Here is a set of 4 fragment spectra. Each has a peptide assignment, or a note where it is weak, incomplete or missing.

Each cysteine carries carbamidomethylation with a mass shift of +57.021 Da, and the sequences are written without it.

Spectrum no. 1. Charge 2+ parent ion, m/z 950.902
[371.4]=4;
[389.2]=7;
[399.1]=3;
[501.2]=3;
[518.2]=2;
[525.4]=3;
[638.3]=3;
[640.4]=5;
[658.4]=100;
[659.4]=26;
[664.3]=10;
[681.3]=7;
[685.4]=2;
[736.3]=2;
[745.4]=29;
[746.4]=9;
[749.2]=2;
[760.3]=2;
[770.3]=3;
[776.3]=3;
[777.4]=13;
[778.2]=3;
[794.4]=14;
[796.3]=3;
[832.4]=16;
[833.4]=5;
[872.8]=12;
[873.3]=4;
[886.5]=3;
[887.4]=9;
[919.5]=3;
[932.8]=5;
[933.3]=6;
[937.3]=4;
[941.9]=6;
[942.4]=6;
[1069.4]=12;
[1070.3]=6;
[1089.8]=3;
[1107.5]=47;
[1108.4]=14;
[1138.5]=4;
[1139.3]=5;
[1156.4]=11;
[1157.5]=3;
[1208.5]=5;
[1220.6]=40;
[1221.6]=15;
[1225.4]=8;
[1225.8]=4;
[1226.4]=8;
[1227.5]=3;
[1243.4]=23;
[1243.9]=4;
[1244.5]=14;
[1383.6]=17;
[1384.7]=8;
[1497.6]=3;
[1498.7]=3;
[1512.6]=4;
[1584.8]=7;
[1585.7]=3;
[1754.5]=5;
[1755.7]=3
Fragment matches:
y3 389.2
b5-17 501.2
b5 518.2
y6-18 640.4
y6 658.4
y6+i 659.4
b6-17 664.3
b6 681.3
y7 745.4
y7+i 746.4
b7-18 776.3
b7-17 777.4
b7-17+i 778.2
b7 794.4
y8 832.4
y8+i 833.4
y15^2 872.8
b8-17 937.3
precursor-18^2 941.9
b9 1069.4
b9+i 1070.3
y10 1107.5
y10+i 1108.4
b10-18 1138.5
b10 1156.4
b10+i 1157.5
y11 1220.6
y11+i 1221.6
b11-18 1225.4
b11-17 1226.4
b11-17+i 1227.5
b11 1243.4
y12 1383.6
y12+i 1384.7
y13 1497.6
y13+i 1498.7
b14 1512.6
y14 1584.8
y14+i 1585.7
Peptide: GVCSNYLCDSSPGDELK
Probability: 0.99
PTMs: only the fixed ones
Elemental formula: C77H121N21O31S2
Monoisotopic mass: 1899.7979 Da
Cleavages seen: 10 of 16

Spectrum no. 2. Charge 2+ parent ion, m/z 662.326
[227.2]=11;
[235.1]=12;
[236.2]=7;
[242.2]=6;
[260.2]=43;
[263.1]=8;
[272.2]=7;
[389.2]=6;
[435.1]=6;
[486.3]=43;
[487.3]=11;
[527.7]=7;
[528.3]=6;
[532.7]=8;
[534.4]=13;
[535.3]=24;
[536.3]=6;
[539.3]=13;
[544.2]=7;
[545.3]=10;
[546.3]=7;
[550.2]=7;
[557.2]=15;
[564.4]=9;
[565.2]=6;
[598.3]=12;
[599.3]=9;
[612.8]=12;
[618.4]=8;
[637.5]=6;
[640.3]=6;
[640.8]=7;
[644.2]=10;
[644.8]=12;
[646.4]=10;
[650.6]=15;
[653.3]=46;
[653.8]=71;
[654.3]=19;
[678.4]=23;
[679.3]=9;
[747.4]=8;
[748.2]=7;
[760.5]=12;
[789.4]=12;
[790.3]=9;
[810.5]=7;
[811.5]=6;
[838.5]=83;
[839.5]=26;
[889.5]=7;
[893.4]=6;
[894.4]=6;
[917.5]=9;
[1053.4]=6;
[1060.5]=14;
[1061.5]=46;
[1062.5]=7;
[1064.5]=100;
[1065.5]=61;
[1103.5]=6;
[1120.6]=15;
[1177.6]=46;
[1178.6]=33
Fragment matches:
y2-18 242.2
y2 260.2
y3 389.2
y4 486.3
y4+i 487.3
b8^2 532.7
y5 646.4
precursor-18^2 653.8
b5 678.4
b5+i 679.3
a6 810.5
b6 838.5
b6+i 839.5
b7-18 917.5
b8 1064.5
b8+i 1065.5
b9 1177.6
b9+i 1178.6
Peptide: RATYWCPELK
Probability: 0.99
PTMs: only the fixed ones
Elemental formula: C60H90N16O16S
Monoisotopic mass: 1322.6441 Da
Cleavages seen: 5 of 9

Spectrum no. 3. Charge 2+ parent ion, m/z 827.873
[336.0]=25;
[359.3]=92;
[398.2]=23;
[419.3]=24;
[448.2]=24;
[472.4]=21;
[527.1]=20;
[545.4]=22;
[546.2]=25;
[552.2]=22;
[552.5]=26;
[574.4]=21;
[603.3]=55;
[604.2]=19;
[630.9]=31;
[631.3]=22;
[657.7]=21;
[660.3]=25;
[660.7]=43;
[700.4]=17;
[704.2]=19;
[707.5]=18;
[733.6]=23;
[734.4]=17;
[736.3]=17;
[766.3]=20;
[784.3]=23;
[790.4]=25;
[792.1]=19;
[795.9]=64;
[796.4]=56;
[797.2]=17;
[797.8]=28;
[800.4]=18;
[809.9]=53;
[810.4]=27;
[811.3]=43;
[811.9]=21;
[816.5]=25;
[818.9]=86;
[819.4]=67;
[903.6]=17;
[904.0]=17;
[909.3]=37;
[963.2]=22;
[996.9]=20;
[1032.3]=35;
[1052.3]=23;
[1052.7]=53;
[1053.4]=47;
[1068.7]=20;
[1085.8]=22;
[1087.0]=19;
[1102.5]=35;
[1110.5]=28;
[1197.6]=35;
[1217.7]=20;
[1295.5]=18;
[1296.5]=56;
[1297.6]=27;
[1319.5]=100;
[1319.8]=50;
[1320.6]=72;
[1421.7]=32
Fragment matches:
b3 336.0
y4 448.2
b5-18 472.4
y9^2 527.1
b6 603.3
b6+i 604.2
y12^2 660.7
b7 704.2
precursor-18^2 818.9
y9 1052.7
y12 1319.5
b13 1421.7
Peptide: GMM[+15.9949]PGITDM[+15.9949]LQDVSK
Probability: 0.80
Next best: GM[+15.9949]MPGITDM[+15.9949]LQDVSK, 0.15
The fragments leave the site open.

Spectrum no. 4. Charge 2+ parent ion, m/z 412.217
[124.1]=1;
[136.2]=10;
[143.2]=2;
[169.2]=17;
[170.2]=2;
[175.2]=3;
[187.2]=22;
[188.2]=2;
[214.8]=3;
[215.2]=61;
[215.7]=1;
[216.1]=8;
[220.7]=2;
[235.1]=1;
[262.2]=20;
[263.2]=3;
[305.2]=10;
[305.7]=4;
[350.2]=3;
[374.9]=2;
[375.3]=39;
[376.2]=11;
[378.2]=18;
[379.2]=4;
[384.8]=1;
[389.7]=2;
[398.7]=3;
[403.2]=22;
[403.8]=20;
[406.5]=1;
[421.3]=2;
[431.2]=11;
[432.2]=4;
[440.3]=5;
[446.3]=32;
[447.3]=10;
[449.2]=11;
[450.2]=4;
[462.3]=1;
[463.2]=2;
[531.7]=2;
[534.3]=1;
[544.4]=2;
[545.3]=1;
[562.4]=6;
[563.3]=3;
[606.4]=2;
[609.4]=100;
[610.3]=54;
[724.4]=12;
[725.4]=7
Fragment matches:
imm. Y 136.2
y1 175.2
a2 187.2
b2 215.2
y2 262.2
y5^2 305.2
a3 350.2
y3 375.3
y3+i 376.2
b3 378.2
b3+i 379.2
precursor-18^2 403.2
a4 421.3
b4-18 431.2
b4-18+i 432.2
y4 446.3
y4+i 447.3
b4 449.2
b4+i 450.2
b5 562.4
y5 609.4
y6 724.4
y6+i 725.4
Peptide: VDYALSR
Probability: 0.99
PTMs: none
Elemental formula: C36H58N10O12
Monoisotopic mass: 822.4236 Da
Cleavages seen: 6 of 6

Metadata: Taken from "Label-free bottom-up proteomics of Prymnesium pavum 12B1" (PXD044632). Sample origin: Prymnesium parvum. Conditions of this sample: strain: 12B1; material: lyophilized cell pellet; extract: tryptic peptides (urea/SDS lysate). Protease: trypsin. Fragmentation by CID; spectra measured on Orbitrap Fusion. Fragments were measured at unit resolution, so match them within 0.5 m/z.